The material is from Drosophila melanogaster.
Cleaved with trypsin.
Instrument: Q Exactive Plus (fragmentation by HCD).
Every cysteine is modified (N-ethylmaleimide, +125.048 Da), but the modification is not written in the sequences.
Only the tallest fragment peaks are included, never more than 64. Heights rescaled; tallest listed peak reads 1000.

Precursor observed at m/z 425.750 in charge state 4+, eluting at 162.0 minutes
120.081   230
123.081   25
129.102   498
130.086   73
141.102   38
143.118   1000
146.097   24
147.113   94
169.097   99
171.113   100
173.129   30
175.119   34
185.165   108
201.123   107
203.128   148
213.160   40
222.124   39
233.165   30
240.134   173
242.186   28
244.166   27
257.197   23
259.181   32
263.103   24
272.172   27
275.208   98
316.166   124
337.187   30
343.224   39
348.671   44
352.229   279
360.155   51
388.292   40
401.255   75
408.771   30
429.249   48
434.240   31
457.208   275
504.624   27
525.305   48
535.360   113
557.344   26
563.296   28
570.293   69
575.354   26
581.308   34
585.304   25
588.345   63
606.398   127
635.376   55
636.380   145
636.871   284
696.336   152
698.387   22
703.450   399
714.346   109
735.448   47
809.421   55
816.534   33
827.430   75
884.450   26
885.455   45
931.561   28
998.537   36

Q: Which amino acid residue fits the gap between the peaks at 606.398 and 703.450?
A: That is a gap of 97.052, so it matches proline (P) (residue mass 97.053).

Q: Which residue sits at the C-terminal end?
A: Lysine, K.

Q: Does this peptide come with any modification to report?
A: None.

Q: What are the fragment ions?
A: y1 +K at 147.113; y2 +K at 275.208; y3 +I at 388.292; y4 +F at 535.360; y5 +A at 606.398; y6 +P at 703.450; y6++ at 352.229; y7 +L at 816.534; y7++ at 408.771; y8 +D at 931.561; y10++ +PF at 588.345; y11++ +P at 636.871; b2 +GI at 171.113; b5 +EKP at 525.305; b8 +PFD at 884.450; y1-H2O at 129.102; y1-NH3 at 130.086; y2-H2O at 257.197; a2 at 143.118; int. PA-CO at 141.102; int. PA at 169.097; int. IK at 242.186; int. FD at 263.103; int. PAF at 316.166; int. PFD at 360.155; int. LPAF at 429.249; int. PPFD at 457.208; int. PAFIK at 557.344; int. PPFDL at 570.293; immonium F at 120.081

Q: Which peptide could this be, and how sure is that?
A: {"GIEKPPFDLPAFIKK": "high, 99%"}